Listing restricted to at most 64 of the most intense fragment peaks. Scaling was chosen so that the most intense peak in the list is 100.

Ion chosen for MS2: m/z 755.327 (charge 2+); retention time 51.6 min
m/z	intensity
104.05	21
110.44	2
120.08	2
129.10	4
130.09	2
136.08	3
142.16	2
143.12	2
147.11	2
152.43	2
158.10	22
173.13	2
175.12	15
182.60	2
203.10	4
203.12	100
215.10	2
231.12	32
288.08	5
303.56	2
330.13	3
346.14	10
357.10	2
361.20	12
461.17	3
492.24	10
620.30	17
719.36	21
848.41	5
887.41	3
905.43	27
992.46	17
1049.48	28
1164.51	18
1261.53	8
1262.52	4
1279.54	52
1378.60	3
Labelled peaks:
ion	m/z
y1	175.12
y2	361.20
y3	492.24
y4	620.30
y5	719.36
y6	848.41
y7	905.43
y8	992.46
y9	1049.48
y10	1164.51
y11	1279.54
y12	1378.60
b2	231.12
b3	346.14
b4	461.17
y7-H2O	887.41
y11-H2O	1261.53
y11-NH3	1262.52
a2	203.12
int. VD	215.10
int. DDG	288.08
int. VDD	330.13
immonium M	104.05
Candidates:
  MVDDGSGEVQMWR | 0.99
Formula: C62H96N18O22S2 | Monoisotopic mass: 1508.6388 Da | Explained intensity: 88% | Bonds covered: 12 of 12 | Protein match: Villin-1 (VIL1, Q3SZP7) | Location: 392-404 | Organism: Bos taurus | Order not shown by the fragments: none

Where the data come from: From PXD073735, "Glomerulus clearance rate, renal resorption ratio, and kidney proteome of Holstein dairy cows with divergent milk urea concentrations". In terms of species, the sample is from Bos taurus. Sample conditions: strain: German Holstein; material: kidney cortex and medulla; medium: total mixed ration, 15% crude protein. Protease used: trypsin. Instrument for these spectra: Q Exactive HF.